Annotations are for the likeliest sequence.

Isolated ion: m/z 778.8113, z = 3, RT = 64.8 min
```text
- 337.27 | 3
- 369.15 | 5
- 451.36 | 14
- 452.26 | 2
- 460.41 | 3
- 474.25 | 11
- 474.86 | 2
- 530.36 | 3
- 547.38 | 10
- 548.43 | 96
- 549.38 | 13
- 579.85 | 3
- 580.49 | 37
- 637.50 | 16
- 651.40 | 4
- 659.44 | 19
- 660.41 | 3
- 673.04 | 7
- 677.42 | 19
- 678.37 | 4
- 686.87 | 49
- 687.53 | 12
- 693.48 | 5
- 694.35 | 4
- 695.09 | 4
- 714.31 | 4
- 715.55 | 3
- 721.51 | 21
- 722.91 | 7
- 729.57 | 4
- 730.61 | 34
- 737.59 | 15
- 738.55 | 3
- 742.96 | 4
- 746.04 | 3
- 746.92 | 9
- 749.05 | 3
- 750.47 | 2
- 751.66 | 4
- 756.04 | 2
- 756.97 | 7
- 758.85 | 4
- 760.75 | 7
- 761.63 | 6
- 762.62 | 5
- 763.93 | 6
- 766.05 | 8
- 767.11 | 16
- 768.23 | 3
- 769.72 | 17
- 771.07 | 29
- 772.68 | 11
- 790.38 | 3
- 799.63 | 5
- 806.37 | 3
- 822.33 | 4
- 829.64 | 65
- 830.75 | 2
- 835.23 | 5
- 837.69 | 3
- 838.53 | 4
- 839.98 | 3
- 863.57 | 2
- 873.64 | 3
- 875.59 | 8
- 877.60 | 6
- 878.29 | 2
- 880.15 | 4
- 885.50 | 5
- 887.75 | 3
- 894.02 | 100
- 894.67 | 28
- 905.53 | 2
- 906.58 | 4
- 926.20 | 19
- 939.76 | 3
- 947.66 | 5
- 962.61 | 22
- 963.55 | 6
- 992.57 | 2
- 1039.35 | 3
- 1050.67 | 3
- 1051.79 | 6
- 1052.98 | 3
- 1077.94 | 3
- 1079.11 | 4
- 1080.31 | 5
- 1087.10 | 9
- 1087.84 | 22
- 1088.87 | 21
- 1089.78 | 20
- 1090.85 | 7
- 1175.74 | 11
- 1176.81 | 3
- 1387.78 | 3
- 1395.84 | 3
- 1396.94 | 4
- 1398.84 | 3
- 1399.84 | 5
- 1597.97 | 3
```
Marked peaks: 451.36 (y_1), 548.43 (y_2), 677.42 (y_3), 875.59 (y_5), 962.61 (y_6), 1175.74 (y_8), 1387.78 (y_10), 1597.97 (y_12), 799.63 (y_12 2+), 737.59 (b_1), 947.66 (b_3), 474.25 (b_3 2+), 580.49 (b_5 2+), 637.50 (b_6 2+), 686.87 (b_7 2+), 730.61 (b_8 2+), 829.64 (b_10 2+), 894.02 (b_11 2+), 530.36 (y_2-H2O), 659.44 (y_3-H2O), 721.51 (b_8-H2O 2+), 771.07 (b_9-H2O 2+), 452.26 (y_1 13C), 549.38 (y_2 13C), 678.37 (y_3 13C), 738.55 (b_1 13C), 963.55 (y_6 13C), 1176.81 (y_8 13C)
Proposed peptides:
* (tmtpro)-K(tmtpro)PLPDNVSVVEPK(tmtpro) (firm)
Modifications: a TMTpro tag on the N-terminus, a TMTpro tag on K1 and a TMTpro tag on K13
Formula: C88[13C]21H183N19[15N]6O29
Calculated monoisotopic mass: 2333.4140 Da
Error: -0.8 ppm
Matched intensity: 59%
Cleavages seen: 9 of 12

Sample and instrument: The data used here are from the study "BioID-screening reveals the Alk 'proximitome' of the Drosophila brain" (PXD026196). Organism: Drosophila melanogaster. Sample conditions: material: larval brain; extract: streptavidin pull-down of biotinylated proteins. Proteolysis: trypsin. These are CID spectra acquired on Orbitrap Fusion Lumos. The fragment scans are low resolution (about ±0.5 m/z).